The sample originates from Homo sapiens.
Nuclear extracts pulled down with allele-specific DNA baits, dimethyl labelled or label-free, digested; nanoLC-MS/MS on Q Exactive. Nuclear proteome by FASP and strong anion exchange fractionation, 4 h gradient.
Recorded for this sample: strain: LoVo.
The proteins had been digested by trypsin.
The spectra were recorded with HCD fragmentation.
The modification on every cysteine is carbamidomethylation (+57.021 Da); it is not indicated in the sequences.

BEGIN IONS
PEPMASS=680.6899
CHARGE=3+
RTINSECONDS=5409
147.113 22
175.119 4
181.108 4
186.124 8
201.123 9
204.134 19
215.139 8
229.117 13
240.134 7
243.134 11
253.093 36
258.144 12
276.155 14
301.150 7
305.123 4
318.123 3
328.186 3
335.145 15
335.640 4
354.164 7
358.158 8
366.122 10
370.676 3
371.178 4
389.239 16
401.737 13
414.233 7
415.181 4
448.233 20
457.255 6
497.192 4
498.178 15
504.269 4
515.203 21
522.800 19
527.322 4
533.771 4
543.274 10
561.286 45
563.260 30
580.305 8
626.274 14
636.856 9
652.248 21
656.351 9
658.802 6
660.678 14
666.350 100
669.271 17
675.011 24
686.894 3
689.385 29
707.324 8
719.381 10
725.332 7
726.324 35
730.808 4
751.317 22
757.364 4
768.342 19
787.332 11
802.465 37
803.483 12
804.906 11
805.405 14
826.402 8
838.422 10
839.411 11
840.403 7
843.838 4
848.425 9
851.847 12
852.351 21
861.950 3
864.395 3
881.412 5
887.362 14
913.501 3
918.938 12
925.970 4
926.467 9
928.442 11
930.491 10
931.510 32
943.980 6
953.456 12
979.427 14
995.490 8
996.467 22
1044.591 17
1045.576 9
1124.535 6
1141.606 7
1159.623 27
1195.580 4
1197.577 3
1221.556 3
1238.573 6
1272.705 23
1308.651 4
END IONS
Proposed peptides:
- HDMNK[Carbamyl]VLDLELKGDIEK, 0.50
- [Carbamyl]-HDMNKVLDLELKGDIEK, 0.50
Same sequence; the site is what is uncertain.
Protein's organism: Homo sapiens | Observed mass: 2039.048 Da
Fragment annotation for the leading candidate: 147.113 -> y1, 276.155 -> y2, 389.239 -> y3, 504.269 -> y4, 561.286 -> y5, 689.385 -> y6, 802.465 -> y7, 401.737 -> y7++, 931.510 -> y8, 1044.591 -> y9, 522.800 -> y9++, 1159.623 -> y10, 580.305 -> y10++, 1272.705 -> y11, 636.856 -> y11++, 253.093 -> b2, 498.178 -> b4, 669.271 -> b5, 335.145 -> b5++, 768.342 -> b6, 996.467 -> b8, 1238.573 -> b10, 826.402 -> b14++, 258.144 -> y2-H2O, 543.274 -> y5-H2O, 913.501 -> y8-H2O, 457.255 -> y8-H2O++, 1141.606 -> y10-H2O, 366.122 -> b3-H2O, 652.248 -> b5-NH3, 751.317 -> b6-NH3, 864.395 -> b7-NH3, 979.427 -> b8-NH3, 1221.556 -> b10-NH3, 675.011 -> prec-NH3+++, 186.124 -> KG internal, 201.123 -> LD-CO internal, 215.139 -> LE-CO internal, 229.117 -> LD internal, 243.134 -> LE internal, 301.150 -> KGD internal, 328.186 -> VLD internal, 358.158 -> DLE internal, 414.233 -> LKGD internal, 415.181 -> GDIE internal